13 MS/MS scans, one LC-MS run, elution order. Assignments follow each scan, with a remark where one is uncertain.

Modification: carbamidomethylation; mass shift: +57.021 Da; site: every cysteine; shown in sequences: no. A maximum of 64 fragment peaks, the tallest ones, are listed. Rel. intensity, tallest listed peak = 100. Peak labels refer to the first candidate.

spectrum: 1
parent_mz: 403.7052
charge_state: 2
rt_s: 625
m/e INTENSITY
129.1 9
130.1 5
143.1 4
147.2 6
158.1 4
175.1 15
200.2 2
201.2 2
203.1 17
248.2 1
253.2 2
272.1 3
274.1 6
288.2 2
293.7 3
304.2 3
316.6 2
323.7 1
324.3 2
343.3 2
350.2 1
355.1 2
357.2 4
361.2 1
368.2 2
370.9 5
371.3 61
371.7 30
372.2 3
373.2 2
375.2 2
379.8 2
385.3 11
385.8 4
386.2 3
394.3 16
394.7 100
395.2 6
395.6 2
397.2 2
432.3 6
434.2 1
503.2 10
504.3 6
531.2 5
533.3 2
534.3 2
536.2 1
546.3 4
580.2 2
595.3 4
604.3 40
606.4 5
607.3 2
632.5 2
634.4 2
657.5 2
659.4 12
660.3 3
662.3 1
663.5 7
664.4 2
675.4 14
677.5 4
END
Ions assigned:
* 147.2 = y1
* 432.3 = y4
* 503.2 = y5
* 604.3 = y6
* 675.4 = y7
* 203.1 = b2
* 304.2 = b3
* 375.2 = b4
* 660.3 = b7
* 129.1 = y1-H2O
* 357.2 = b4-H2O
* 175.1 = a2
* 394.7 = precursor-H2O^2+
Ranking: {"MATAPSTK": "85%"}
PTMs: none | Formula: C33H59N9O12S | From protein: Uncharacterized protein (AB1Y20_015210, A0AB34JX60) | Precursor neutral mass: 805.396 Da | Order not fixed by the main ion series: P5-T7

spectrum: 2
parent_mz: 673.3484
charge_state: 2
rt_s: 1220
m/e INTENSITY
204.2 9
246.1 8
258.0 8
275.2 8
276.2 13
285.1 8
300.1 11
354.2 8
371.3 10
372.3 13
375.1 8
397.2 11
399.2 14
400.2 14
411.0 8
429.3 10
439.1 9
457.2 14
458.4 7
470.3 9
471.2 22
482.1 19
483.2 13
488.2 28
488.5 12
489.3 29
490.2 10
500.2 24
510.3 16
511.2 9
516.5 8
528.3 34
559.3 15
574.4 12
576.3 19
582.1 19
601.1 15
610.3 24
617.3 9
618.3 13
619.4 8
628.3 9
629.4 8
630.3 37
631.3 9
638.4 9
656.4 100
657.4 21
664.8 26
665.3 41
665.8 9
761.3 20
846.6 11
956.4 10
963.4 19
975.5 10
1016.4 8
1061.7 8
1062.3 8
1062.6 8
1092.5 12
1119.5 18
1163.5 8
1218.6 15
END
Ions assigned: no assignments
Ranking: no reliable match
Precursor neutral mass: 1344.682 Da

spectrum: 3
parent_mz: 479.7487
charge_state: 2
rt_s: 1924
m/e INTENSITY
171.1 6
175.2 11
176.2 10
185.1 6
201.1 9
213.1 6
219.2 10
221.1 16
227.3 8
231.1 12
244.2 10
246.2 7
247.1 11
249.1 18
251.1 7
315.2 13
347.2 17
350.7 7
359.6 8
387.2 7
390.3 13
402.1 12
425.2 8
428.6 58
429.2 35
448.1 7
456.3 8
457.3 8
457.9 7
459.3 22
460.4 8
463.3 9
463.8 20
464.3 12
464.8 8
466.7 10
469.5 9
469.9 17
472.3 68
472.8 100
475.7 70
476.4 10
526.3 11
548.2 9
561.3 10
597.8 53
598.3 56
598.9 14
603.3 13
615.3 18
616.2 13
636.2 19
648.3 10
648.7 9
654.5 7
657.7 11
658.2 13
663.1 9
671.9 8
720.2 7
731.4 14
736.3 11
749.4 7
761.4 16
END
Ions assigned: no assignments
Ranking: unknown
Precursor neutral mass: 957.483 Da

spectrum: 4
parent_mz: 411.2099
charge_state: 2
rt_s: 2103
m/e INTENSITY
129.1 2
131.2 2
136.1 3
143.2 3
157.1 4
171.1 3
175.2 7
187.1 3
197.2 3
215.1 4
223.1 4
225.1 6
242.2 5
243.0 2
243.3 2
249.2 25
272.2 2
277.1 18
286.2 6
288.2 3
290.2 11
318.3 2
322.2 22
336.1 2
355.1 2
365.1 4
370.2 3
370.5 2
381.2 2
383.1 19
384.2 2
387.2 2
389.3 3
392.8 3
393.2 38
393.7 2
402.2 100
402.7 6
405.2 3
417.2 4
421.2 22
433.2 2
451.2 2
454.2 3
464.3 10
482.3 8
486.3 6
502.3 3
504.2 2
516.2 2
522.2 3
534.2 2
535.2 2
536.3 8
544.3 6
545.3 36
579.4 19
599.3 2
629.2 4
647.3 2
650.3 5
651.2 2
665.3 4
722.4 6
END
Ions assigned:
* 175.2 = y1
* 290.2 = y2
* 389.3 = y3
* 536.3 = y4
* 665.3 = y5
* 722.4 = y6
* 286.2 = b3
* 433.2 = b4
* 629.2 = b6-H2O
* 405.2 = a4
* 402.2 = precursor-H2O^2+
Ranking: {"VGEFVDR": "85%", "VGDEVFR": "10%"}
Another sequence also explains some of the peaks.
PTMs: none | Formula: C36H56N10O12 | From protein: ShKT domain-containing protein (AB1Y20_006379, A0AB34J4D2) | Precursor neutral mass: 820.405 Da | Order not fixed by the main ion series: none

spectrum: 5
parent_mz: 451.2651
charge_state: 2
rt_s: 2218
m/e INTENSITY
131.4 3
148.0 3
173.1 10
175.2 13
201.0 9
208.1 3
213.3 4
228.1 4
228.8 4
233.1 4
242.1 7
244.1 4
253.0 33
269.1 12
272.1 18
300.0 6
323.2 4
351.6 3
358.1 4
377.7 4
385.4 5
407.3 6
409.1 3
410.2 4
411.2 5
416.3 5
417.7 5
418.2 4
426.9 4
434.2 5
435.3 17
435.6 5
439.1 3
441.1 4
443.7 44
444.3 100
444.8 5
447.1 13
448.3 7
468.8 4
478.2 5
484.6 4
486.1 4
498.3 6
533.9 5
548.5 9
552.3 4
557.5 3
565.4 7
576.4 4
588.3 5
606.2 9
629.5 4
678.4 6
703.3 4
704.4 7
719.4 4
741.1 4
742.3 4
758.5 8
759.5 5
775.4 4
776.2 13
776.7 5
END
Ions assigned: no assignments
Ranking: unidentified
Precursor neutral mass: 900.516 Da

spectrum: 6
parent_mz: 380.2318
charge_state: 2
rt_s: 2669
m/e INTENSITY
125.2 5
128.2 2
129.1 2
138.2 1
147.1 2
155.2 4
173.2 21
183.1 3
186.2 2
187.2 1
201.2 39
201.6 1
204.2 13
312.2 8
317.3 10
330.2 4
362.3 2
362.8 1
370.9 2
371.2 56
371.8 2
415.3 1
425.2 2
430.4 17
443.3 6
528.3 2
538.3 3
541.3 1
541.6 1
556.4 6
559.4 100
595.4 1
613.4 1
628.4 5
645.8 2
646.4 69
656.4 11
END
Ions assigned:
* 204.2 = y2
* 317.3 = y3
* 430.4 = y4
* 559.4 = y5
* 646.4 = y6
* 201.2 = b2
* 330.2 = b3
* 443.3 = b4
* 556.4 = b5
* 628.4 = y6-H2O
* 183.1 = b2-H2O
* 312.2 = b3-H2O
* 425.2 = b4-H2O
* 538.3 = b5-H2O
* 173.2 = a2
* 528.3 = a5
* 371.2 = precursor-H2O^2+
Ranking: {"LSELLGK": "95%"}
PTMs: none | Formula: C34H62N8O11 | Precursor neutral mass: 758.449 Da | Order not fixed by the main ion series: G6-K7

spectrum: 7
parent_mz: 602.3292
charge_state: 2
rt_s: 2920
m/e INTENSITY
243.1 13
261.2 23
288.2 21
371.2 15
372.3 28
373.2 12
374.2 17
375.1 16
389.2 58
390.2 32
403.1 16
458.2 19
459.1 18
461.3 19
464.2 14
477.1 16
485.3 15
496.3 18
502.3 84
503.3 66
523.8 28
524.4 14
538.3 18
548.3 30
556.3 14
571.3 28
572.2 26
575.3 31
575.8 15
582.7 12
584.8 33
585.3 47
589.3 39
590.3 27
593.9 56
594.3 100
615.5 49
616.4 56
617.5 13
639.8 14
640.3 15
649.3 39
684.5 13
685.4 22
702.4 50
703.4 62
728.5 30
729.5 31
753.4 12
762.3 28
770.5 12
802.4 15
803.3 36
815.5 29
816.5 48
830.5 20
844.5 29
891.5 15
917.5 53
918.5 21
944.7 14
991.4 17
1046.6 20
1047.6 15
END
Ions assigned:
* 288.2 = y2
* 589.3 = y5
* 702.4 = y6
* 815.5 = y7
* 538.3 = y9^2+
* 389.2 = b3
* 502.3 = b4
* 615.5 = b5
* 762.3 = b6
* 685.4 = y6-NH3
* 371.2 = b3-H2O
* 485.3 = b4-NH3
* 594.3 = precursor-NH3^2+
Ranking: {"QLM[Oxidation]LLM[Oxidation]PGIR": "75%", "QLM[Oxidation]LLMP[Oxidation]GIR": "10%"}
Same sequence; the site is what is uncertain.
From protein: TIR domain-containing protein (AB1Y20_013780, A0AB34IGS7) | Precursor neutral mass: 1202.644 Da

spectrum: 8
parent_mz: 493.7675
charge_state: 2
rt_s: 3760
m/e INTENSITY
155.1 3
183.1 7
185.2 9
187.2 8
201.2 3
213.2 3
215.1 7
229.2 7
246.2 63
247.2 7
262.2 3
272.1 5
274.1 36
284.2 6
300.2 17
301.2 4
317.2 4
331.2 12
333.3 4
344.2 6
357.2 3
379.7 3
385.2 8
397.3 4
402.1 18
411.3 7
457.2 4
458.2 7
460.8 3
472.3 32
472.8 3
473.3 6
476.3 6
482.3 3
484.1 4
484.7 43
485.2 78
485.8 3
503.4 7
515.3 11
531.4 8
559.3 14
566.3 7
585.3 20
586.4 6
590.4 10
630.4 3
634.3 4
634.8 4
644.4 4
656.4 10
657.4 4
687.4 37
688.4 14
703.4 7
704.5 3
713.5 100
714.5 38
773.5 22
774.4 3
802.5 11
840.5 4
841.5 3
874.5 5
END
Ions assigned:
* 262.2 = y2
* 472.3 = y4
* 585.3 = y5
* 656.4 = y6
* 713.5 = y7
* 274.1 = b2
* 331.2 = b3
* 402.1 = b4
* 515.3 = b5
* 840.5 = b8
* 246.2 = a2
* 485.2 = precursor-H2O^2+
* 586.4 = y5 M+1
* 657.4 = y6 M+1
* 714.5 = y7 M+1
Ranking: {"CLGALPIDK": "85%"}
PTMs: only the fixed ones | Formula: C43H75N11O13S | From protein: PH domain-containing protein (AB1Y20_004826, A0AB34IZV7) | Precursor neutral mass: 985.520 Da | Order not fixed by the main ion series: C1-L2, P6-I7

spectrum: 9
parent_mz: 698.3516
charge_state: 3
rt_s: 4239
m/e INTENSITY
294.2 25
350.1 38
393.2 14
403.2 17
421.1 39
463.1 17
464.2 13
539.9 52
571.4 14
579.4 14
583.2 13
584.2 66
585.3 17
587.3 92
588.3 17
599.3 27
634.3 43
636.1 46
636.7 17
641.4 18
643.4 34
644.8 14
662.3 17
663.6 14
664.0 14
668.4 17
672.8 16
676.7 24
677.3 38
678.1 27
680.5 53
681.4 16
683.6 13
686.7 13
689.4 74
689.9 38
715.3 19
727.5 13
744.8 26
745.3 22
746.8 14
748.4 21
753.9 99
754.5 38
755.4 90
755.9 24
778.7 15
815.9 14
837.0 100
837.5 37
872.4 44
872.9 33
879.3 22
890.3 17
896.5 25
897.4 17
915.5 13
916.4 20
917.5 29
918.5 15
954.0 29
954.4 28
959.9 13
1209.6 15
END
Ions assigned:
* 643.4 = y7
* 539.9 = y11^2+
* 583.2 = y12^2+
* 662.3 = y14^2+
* 755.4 = y16^2+
* 837.0 = y17^2+
* 872.4 = y18^2+
* 954.0 = y19^2+
* 350.1 = b3
* 421.1 = b4
* 584.2 = b5
* 641.4 = b6
* 1209.6 = b12
* 917.5 = b19^2+
* 403.2 = b4-H2O
* 585.3 = b5 M+1
Ranking: {"ADYAYGETGSPPKIPGGATLK": "99%"}
PTMs: none | Formula: C94H145N23O31 | From protein: peptidylprolyl isomerase (AB1Y20_017567, A0AB34JN01) | Precursor neutral mass: 2092.033 Da | Order not fixed by the main ion series: A1-D2, T8-G9, K13-I14, P15-T19, L20-K21

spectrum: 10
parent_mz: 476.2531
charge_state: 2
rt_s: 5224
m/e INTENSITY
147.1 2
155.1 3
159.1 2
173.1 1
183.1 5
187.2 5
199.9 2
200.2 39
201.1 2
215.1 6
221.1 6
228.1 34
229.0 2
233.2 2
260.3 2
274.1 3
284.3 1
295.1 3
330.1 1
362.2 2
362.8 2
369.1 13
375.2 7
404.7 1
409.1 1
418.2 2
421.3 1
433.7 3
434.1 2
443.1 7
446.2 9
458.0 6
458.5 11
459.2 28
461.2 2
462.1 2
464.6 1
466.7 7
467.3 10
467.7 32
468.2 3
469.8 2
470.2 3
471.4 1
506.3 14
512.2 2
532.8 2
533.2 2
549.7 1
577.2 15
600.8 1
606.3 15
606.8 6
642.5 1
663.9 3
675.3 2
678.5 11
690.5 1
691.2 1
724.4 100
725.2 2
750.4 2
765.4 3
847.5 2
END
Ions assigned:
* 506.3 = y4
* 577.2 = y5
* 724.4 = y6
* 228.1 = b2
* 375.2 = b3
* 446.2 = b4
* 200.2 = a2
* 467.7 = precursor-H2O^2+
Ranking: {"NIFAPFSR": "70%"}
Precursor neutral mass: 950.492 Da

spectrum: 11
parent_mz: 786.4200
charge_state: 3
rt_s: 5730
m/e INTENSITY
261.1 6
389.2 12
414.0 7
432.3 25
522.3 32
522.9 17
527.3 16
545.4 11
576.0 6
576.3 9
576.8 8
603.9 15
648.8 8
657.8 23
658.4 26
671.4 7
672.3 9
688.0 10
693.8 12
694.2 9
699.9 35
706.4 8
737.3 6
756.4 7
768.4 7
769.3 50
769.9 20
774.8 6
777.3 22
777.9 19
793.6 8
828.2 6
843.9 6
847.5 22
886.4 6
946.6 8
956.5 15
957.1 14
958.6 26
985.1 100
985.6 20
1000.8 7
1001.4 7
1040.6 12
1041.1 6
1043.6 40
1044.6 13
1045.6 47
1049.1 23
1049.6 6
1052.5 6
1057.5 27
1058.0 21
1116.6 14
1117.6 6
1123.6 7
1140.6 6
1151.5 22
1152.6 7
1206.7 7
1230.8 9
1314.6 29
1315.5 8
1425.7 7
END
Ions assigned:
* 545.4 = y4
* 1000.8 = y8
* 793.6 = y14^2+
* 843.9 = y15^2+
* 956.5 = y17^2+
* 985.1 = y18^2+
* 1049.1 = y19^2+
* 699.9 = y19^3+
* 261.1 = b2
* 389.2 = b3
* 671.4 = b6
* 693.8 = y12^2+ or y19-H2O^3+
Ranking: {"FLQGPQTEAQSVAVIQDTLRR": "90%"}
PTMs: none | Formula: C102H169N31O33 | From protein: LOV domain-containing protein (AB1Y20_009768, A0AB34K2J2) | Precursor neutral mass: 2356.238 Da | Order not fixed by the main ion series: F1-L2, P5-Q6, E8-A13, V14-D17, T18-R21

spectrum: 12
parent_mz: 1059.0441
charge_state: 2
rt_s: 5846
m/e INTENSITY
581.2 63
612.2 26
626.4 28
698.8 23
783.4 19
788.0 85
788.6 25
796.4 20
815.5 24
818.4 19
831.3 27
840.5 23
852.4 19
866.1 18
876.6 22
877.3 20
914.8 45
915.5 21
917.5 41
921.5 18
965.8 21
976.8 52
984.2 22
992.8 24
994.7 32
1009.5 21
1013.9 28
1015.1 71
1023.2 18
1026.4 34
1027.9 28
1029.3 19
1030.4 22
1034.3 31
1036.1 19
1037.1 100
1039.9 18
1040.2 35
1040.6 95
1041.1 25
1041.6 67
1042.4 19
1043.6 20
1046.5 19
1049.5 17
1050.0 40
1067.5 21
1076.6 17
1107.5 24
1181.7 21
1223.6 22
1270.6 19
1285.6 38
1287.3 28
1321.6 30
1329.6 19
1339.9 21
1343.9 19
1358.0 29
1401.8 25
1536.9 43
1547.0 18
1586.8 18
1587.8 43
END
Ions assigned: no assignments
Ranking: no confident match
Precursor neutral mass: 2116.074 Da

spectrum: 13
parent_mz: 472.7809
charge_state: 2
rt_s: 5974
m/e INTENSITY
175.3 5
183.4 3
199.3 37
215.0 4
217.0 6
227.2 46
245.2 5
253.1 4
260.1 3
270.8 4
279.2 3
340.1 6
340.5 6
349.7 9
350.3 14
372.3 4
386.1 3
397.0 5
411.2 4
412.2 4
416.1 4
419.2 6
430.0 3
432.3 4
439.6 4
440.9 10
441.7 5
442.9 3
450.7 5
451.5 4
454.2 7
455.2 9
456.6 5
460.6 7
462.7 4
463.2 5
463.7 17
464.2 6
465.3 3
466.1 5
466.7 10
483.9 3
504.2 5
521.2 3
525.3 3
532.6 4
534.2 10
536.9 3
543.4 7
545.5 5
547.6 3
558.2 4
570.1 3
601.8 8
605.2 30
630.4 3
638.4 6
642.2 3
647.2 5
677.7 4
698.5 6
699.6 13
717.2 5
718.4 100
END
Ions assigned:
* 419.2 = y3
* 534.2 = y4
* 605.2 = y5
* 718.4 = y6
* 227.2 = b2
* 411.2 = b4
* 199.3 = a2
* 463.7 = precursor-H2O^2+
Ranking: {"LLLADMLR": "85%"}
PTMs: none | Formula: C42H77N11O11S | From protein: Beta-carotene isomerase D27-like C-terminal domain-containing protein (AB1Y20_001283, A0AB34K888) | Precursor neutral mass: 943.547 Da | Order not fixed by the main ion series: M6-R8

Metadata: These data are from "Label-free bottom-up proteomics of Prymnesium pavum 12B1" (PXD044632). Species of origin: Prymnesium parvum. The sample: strain: 12B1; material: lyophilized cell pellet; extract: tryptic peptides (urea/SDS lysate). Protease for the digest: trypsin. The measurements used Orbitrap Fusion as the mass spectrometer and CID for fragmentation. MS2 resolution: low (0.5 m/z tolerance).